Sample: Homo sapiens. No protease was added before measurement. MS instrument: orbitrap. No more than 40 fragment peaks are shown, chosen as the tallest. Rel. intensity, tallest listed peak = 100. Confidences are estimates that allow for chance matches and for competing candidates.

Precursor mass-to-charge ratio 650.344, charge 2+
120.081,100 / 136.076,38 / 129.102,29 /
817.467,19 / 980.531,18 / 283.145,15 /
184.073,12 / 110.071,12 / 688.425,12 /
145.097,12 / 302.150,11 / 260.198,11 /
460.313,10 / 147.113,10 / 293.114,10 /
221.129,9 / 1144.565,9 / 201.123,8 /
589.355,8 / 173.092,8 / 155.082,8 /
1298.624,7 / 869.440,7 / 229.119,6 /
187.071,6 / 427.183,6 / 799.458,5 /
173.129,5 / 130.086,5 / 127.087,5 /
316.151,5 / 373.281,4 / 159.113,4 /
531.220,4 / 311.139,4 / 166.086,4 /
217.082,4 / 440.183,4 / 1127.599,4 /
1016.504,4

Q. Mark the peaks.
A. {"120.08": "imm F", "136.08": "imm Y", "129.10": "y1-H2O+", "817.47": "y7+", "980.53": "y8+", "283.15": "internal-FY-CO", "688.43": "y6+", "145.10": "a2+", "302.15": "b3-H2O+", "260.20": "y2+", "460.31": "y4+", "147.11": "y1+", "293.11": "internal-YE", "201.12": "internal-SI", "589.36": "y5+", "173.09": "b2+", "155.08": "b2-H2O+", "229.12": "internal-EV", "799.46": "y7-H2O+", "173.13": "internal-SI-CO", "130.09": "y1-NH3+", "316.15": "internal-VES", "373.28": "y3+", "311.14": "internal-FY", "217.08": "internal-ES", "440.18": "internal-FYE", "1127.60": "y9+"}

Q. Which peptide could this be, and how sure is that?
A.
- ATFYEVESILK [high, 99%]